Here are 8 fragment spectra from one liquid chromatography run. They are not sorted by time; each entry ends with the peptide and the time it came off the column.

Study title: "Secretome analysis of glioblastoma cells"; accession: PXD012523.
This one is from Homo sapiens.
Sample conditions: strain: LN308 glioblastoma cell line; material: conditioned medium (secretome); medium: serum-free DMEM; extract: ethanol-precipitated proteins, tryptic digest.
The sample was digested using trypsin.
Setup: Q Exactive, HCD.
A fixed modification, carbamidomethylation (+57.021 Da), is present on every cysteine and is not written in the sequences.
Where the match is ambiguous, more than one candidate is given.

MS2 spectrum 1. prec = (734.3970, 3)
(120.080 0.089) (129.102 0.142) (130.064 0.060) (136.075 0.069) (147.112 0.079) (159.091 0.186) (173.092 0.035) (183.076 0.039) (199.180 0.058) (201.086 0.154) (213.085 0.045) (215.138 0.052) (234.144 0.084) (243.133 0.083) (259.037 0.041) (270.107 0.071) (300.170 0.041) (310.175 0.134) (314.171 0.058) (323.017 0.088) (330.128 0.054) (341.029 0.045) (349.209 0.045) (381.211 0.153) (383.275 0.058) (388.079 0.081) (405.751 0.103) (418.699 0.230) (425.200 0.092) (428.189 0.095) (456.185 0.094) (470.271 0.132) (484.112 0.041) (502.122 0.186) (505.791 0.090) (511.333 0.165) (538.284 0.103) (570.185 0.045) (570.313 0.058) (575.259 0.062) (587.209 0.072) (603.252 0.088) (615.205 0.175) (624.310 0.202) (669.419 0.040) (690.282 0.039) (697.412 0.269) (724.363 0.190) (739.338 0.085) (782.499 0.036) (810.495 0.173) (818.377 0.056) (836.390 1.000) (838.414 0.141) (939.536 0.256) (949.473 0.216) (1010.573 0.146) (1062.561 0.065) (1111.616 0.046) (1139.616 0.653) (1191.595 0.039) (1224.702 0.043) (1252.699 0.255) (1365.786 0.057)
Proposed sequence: RIIQWLEAEIIPDGWFSK
Reliability: 0.99
Competing matches: none in contention
Fragment assignments:
* 147.112 = y1
* 234.144 = y2
* 381.211 = y3
* 624.310 = y5
* 739.338 = y6
* 836.390 = y7
* 418.699 = y7(2+)
* 949.473 = y8
* 1062.561 = y9
* 1191.595 = y10
* 383.275 = b3
* 511.333 = b4
* 697.412 = b5
* 349.209 = b5(2+)
* 810.495 = b6
* 405.751 = b6(2+)
* 939.536 = b7
* 470.271 = b7(2+)
* 1010.573 = b8
* 505.791 = b8(2+)
* 1139.616 = b9
* 570.313 = b9(2+)
* 1252.699 = b10
* 1365.786 = b11
* 129.102 = y1-H2O
* 818.377 = y7-H2O
* 669.419 = a5
* 782.499 = a6
* 1111.616 = a9
* 1224.702 = a10
* 173.092 = EA-CO internal
* 183.076 = EA-H2O internal
* 201.086 = EA internal
* 213.085 = PD internal
* 215.138 = LE-CO internal
* 243.133 = LE internal
* 270.107 = PDG internal
* 300.170 = WL internal
* 314.171 = LEA internal
* 330.128 = EAE internal
* 456.185 = PDGW internal
* 603.252 = PDGWF internal
* 690.282 = PDGWFS internal
* 120.080 = F immonium
* 159.091 = W immonium
RT (min): 131.9

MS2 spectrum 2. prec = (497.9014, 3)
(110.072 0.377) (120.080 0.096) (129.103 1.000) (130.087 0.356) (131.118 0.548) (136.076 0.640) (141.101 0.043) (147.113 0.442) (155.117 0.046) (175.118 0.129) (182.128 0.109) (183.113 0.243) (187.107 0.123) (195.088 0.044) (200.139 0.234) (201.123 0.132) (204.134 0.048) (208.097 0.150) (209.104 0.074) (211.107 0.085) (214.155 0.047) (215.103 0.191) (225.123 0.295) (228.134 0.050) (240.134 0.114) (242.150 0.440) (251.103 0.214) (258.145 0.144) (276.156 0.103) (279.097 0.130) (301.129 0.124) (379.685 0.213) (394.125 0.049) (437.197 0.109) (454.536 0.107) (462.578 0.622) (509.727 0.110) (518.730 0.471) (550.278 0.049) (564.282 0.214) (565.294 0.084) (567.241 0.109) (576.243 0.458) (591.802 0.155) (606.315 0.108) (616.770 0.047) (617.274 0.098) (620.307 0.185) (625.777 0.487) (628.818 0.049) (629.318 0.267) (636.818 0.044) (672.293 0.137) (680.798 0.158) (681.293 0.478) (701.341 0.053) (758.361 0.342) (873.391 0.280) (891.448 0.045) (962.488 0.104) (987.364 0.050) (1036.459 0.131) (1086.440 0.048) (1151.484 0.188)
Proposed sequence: IQVDYDGHCKEK
Reliability: 0.99
Competing matches: none in contention
Fragment assignments:
* 147.113 = y1
* 276.156 = y2
* 564.282 = y4
* 701.341 = y5
* 758.361 = y6
* 379.685 = y6(2+)
* 873.391 = y7
* 437.197 = y7(2+)
* 1036.459 = y8
* 518.730 = y8(2+)
* 1151.484 = y9
* 576.243 = y9(2+)
* 625.777 = y10(2+)
* 242.150 = b2
* 129.103 = y1-H2O
* 130.087 = y1-NH3
* 258.145 = y2-H2O
* 509.727 = y8-H2O(2+)
* 567.241 = y9-H2O(2+)
* 616.770 = y10-H2O(2+)
* 680.798 = y11-H2O(2+)
* 681.293 = y11-NH3(2+)
* 225.123 = b2-NH3
* 214.155 = a2
* 187.107 = VD-CO internal
* 195.088 = GH internal
* 200.139 = QV-CO internal
* 215.103 = VD internal
* 228.134 = QV internal
* 251.103 = DY-CO internal
* 279.097 = DY internal
* 394.125 = DYD internal
* 110.072 = H immonium
* 136.076 = Y immonium
RT (min): 12.6

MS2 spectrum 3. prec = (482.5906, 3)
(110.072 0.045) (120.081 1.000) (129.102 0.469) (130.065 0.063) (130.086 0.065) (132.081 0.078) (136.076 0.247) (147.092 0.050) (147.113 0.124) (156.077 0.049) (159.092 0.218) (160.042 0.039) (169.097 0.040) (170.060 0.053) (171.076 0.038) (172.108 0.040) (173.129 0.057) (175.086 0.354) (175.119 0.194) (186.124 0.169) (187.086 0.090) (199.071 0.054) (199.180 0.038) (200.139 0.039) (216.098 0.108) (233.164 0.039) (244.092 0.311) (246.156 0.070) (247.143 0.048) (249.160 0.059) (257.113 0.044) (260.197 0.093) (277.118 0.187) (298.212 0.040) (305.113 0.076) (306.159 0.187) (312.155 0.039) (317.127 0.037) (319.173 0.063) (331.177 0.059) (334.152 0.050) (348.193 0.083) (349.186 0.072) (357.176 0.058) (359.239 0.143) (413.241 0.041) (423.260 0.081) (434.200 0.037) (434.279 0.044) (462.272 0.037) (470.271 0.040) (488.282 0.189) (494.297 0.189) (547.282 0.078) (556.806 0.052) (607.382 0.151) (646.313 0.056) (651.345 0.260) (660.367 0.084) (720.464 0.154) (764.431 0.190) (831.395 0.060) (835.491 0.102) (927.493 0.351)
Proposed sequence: FWGKYLYEIAR
Reliability: 0.98
Competing matches: none in contention
Fragment assignments:
* 175.119 = y1
* 246.156 = y2
* 359.239 = y3
* 488.282 = y4
* 651.345 = y5
* 764.431 = y6
* 927.493 = y7
* 556.806 = y9(2+)
* 334.152 = b2
* 470.271 = y4-H2O
* 306.159 = a2
* 186.124 = GK internal
* 349.186 = GKY internal
* 462.272 = GKYL internal
* 120.081 = F immonium
* 136.076 = Y immonium
* 159.092 = W immonium
RT (min): 80.8

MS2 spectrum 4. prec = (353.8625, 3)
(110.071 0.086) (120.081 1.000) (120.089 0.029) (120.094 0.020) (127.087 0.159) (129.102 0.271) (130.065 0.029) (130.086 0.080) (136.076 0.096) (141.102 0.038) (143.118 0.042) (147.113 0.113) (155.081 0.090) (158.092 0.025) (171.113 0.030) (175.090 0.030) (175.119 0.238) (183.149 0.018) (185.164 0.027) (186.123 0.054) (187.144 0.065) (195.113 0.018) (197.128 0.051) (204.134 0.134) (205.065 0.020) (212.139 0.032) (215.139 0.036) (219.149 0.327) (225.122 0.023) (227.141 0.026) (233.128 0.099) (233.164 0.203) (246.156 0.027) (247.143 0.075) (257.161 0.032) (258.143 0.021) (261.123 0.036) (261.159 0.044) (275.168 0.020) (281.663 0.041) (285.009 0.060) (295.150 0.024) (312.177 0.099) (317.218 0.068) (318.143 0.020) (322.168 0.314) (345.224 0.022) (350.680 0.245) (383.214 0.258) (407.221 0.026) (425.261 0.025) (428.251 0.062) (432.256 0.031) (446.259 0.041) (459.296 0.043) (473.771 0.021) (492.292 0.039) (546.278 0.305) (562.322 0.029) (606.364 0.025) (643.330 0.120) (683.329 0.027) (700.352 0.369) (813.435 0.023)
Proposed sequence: VFLGPYAHR
Reliability: 0.99
Competing matches: none in contention
Fragment assignments:
* 175.119 = y1
* 312.177 = y2
* 383.214 = y3
* 546.278 = y4
* 643.330 = y5
* 322.168 = y5(2+)
* 700.352 = y6
* 350.680 = y6(2+)
* 813.435 = y7
* 407.221 = y7(2+)
* 247.143 = b2
* 158.092 = y1-NH3
* 295.150 = y2-NH3
* 683.329 = y6-NH3
* 219.149 = a2
* 127.087 = GP-CO internal
* 143.118 = LG-CO internal
* 155.081 = GP internal
* 171.113 = LG internal
* 233.128 = PY-CO internal
* 233.164 = FL-CO internal
* 261.123 = PY internal
* 261.159 = FL internal
* 318.143 = GPY internal
* 110.071 = H immonium
* 120.081 = F immonium
* 136.076 = Y immonium
RT (min): 35.8

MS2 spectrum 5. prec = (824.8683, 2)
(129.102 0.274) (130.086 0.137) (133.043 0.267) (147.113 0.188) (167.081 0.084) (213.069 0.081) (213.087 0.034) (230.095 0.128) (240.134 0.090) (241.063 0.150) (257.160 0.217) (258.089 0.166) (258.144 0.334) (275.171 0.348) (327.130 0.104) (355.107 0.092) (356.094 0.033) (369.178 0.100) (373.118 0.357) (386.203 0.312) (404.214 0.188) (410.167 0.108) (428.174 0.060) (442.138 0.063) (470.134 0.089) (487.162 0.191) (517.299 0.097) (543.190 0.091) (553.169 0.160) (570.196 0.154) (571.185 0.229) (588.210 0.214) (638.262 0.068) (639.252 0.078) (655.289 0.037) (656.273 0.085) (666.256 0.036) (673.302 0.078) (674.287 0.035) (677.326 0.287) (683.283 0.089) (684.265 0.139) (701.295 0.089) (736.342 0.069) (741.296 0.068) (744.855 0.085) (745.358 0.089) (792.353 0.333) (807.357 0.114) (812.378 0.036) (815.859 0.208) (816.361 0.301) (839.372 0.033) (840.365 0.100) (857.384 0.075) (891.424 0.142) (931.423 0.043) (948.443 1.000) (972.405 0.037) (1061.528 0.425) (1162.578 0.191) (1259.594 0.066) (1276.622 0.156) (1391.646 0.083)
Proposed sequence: CPDNTLGVDCIEQK
Reliability: 0.99
Competing matches: none in contention
Fragment assignments:
* 147.113 = y1
* 275.171 = y2
* 404.214 = y3
* 517.299 = y4
* 677.326 = y5
* 792.353 = y6
* 891.424 = y7
* 948.443 = y8
* 1061.528 = y9
* 1162.578 = y10
* 1276.622 = y11
* 1391.646 = y12
* 744.855 = y13(2+)
* 258.089 = b2
* 373.118 = b3
* 487.162 = b4
* 588.210 = b5
* 701.295 = b6
* 857.384 = b8
* 972.405 = b9
* 129.102 = y1-H2O
* 130.086 = y1-NH3
* 257.160 = y2-H2O
* 258.144 = y2-NH3
* 386.203 = y3-H2O
* 931.423 = y8-NH3
* 1259.594 = y11-NH3
* 736.342 = y13-NH3(2+)
* 355.107 = b3-H2O
* 470.134 = b4-NH3
* 570.196 = b5-H2O
* 571.185 = b5-NH3
* 683.283 = b6-H2O
* 684.265 = b6-NH3
* 741.296 = b7-NH3
* 839.372 = b8-H2O
* 840.365 = b8-NH3
* 133.043 = a1
* 230.095 = a2
* 673.302 = a6
* 815.859 = precursor-H2O(2+)
* 816.361 = precursor-NH3(2+)
* 213.087 = PD internal
* 327.130 = PDN internal
* 428.174 = PDNT internal
* 745.358 = y13(2+) iso1
RT (min): 54.0

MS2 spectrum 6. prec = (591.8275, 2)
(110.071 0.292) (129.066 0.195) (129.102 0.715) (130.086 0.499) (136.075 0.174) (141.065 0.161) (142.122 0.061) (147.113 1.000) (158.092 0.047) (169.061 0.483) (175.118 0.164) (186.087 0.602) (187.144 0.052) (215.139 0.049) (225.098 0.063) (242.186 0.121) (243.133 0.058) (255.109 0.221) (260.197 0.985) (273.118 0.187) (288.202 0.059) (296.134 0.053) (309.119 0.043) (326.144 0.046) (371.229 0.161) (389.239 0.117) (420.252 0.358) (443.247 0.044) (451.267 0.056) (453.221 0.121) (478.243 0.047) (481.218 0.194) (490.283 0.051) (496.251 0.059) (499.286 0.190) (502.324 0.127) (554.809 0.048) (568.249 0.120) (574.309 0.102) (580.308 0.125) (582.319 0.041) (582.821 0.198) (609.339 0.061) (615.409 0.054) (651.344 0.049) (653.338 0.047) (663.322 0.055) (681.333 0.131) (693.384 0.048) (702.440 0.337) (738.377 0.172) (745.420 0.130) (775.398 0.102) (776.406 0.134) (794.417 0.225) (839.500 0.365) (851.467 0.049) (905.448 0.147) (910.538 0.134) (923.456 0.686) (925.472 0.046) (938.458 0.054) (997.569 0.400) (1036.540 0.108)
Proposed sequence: GQSAHSLLEIK
Reliability: 0.99
Competing matches: none in contention
Fragment assignments:
* 147.113 = y1
* 260.197 = y2
* 389.239 = y3
* 502.324 = y4
* 615.409 = y5
* 702.440 = y6
* 839.500 = y7
* 420.252 = y7(2+)
* 910.538 = y8
* 997.569 = y9
* 499.286 = y9(2+)
* 186.087 = b2
* 273.118 = b3
* 481.218 = b5
* 568.249 = b6
* 681.333 = b7
* 794.417 = b8
* 923.456 = b9
* 1036.540 = b10
* 129.102 = y1-H2O
* 130.086 = y1-NH3
* 242.186 = y2-H2O
* 371.229 = y3-H2O
* 490.283 = y9-H2O(2+)
* 554.809 = y10-NH3(2+)
* 169.061 = b2-NH3
* 255.109 = b3-H2O
* 326.144 = b4-H2O
* 663.322 = b7-H2O
* 776.406 = b8-H2O
* 905.448 = b9-H2O
* 453.221 = b9-H2O(2+)
* 158.092 = a2
* 653.338 = a7
* 582.821 = precursor-H2O(2+)
* 215.139 = LE-CO internal
* 225.098 = HS internal
* 243.133 = LE internal
* 296.134 = SAH internal
* 443.247 = SLLE internal
* 451.267 = HSLL internal
* 110.071 = H immonium
RT (min): 33.1

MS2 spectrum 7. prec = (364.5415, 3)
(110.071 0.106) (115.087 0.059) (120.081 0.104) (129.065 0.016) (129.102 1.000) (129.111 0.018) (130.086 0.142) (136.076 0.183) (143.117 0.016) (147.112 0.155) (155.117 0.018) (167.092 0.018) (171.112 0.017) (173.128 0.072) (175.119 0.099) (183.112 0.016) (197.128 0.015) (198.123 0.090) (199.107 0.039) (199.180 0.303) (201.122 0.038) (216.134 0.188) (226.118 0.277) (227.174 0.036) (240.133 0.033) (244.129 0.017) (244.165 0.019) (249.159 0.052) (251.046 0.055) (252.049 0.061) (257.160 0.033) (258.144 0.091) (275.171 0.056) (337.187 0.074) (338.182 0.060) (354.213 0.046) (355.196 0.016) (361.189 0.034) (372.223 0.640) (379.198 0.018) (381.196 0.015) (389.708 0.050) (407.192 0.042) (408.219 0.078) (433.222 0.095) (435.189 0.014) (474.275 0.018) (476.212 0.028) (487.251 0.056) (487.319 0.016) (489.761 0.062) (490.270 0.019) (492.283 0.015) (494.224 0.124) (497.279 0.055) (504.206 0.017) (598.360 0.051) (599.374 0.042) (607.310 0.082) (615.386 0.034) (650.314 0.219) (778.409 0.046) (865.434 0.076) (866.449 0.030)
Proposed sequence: LLSKYDPQK
Reliability: 0.99
Competing matches: none in contention
Fragment assignments:
* 147.112 = y1
* 275.171 = y2
* 372.223 = y3
* 487.251 = y4
* 244.129 = y4(2+)
* 650.314 = y5
* 778.409 = y6
* 389.708 = y6(2+)
* 865.434 = y7
* 433.222 = y7(2+)
* 489.761 = y8(2+)
* 227.174 = b2
* 129.102 = y1-H2O
* 130.086 = y1-NH3
* 257.160 = y2-H2O
* 258.144 = y2-NH3
* 354.213 = y3-H2O
* 355.196 = y3-NH3
* 381.196 = y6-NH3(2+)
* 199.180 = a2
* 173.128 = LS-CO internal
* 183.112 = LS-H2O internal
* 198.123 = PQ-CO internal
* 201.122 = LS internal
* 216.134 = SK internal
* 226.118 = PQ internal
* 361.189 = SKY-H2O internal
* 379.198 = SKY internal
* 407.192 = KYD internal
* 492.283 = LSKY internal
* 494.224 = SKYD internal
* 504.206 = YDPQ internal
* 136.076 = Y immonium
RT (min): 18.0

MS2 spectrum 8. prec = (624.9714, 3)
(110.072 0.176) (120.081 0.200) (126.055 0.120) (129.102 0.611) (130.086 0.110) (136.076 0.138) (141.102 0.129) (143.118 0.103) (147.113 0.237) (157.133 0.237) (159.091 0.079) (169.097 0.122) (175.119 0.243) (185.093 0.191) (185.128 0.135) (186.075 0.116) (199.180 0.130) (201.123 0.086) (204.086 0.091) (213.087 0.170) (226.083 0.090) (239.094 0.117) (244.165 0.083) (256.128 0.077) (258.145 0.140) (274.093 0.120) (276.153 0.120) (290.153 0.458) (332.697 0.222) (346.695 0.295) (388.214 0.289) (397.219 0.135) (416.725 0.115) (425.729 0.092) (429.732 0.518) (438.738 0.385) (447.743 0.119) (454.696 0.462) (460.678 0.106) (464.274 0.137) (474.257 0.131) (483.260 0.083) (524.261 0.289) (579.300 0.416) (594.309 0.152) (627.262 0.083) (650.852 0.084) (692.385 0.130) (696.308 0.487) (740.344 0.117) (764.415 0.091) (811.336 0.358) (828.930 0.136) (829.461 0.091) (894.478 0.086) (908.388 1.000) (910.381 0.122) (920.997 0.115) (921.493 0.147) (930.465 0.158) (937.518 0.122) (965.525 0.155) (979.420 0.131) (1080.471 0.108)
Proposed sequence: GIRHDITTAPDGDYWR
Reliability: 0.99
Competing matches: none in contention
Fragment assignments:
* 175.119 = y1
* 524.261 = y3
* 696.308 = y5
* 811.336 = y6
* 908.388 = y7
* 454.696 = y7(2+)
* 979.420 = y8
* 1080.471 = y9
* 464.274 = b4
* 579.300 = b5
* 290.153 = b5(2+)
* 692.385 = b6
* 346.695 = b6(2+)
* 397.219 = b7(2+)
* 894.478 = b8
* 447.743 = b8(2+)
* 965.525 = b9
* 483.260 = b9(2+)
* 388.214 = b7-H2O(2+)
* 438.738 = b8-H2O(2+)
* 474.257 = b9-H2O(2+)
* 143.118 = a2
* 937.518 = a9
* 141.102 = AP-CO internal
* 169.097 = AP internal
* 185.093 = PD-CO internal
* 213.087 = PD internal
* 110.072 = H immonium
* 136.076 = Y immonium
* 159.091 = W immonium
RT (min): 45.6